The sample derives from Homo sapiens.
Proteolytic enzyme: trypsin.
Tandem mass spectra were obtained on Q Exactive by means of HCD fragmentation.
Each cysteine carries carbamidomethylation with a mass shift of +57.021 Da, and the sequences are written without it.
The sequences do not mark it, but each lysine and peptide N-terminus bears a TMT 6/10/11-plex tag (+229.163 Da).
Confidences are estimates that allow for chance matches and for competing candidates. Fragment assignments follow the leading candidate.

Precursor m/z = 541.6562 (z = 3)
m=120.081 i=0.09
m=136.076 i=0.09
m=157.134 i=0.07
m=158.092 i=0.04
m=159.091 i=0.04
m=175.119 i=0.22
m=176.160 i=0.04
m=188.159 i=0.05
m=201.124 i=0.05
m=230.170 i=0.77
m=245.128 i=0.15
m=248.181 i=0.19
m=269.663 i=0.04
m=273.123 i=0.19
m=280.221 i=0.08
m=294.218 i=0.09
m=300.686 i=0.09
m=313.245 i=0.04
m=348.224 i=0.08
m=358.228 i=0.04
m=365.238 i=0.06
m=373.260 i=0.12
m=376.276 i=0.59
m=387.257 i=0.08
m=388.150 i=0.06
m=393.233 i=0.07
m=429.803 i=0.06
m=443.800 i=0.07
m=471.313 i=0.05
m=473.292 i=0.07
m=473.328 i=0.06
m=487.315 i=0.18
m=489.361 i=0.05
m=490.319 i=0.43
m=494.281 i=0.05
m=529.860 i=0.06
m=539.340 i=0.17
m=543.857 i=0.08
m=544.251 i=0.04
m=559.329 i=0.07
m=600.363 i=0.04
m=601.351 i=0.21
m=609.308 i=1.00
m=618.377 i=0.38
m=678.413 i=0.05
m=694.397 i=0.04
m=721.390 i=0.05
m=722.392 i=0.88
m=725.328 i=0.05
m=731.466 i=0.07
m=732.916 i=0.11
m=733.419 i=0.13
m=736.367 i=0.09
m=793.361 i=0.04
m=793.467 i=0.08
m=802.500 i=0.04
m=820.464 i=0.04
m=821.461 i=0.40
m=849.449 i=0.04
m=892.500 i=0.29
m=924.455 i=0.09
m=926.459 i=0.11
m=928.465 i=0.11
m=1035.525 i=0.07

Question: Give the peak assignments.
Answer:
376.276  y_1 +K
490.319  y_2 +N
618.377  y_3 +Q
731.466  y_4 +I
802.500  y_5 +A
393.233  b_1 +Y
494.281  b_2 +T
609.308  b_3 +D
722.392  b_4 +L
821.461  b_5 +V
892.500  b_6 +A
473.292  y_2-NH3
600.363  y_3-H2O
601.351  y_3-NH3
365.238  a_1
694.397  a_4
793.467  a_5
136.076  imm. Y
230.170  tag ion

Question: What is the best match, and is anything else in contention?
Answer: YTDLVAIQNK
Estimated confidence: 0.99

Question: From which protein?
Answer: L-selectin (SELL, P14151), residues 61 to 70 (shared; other genes: 1).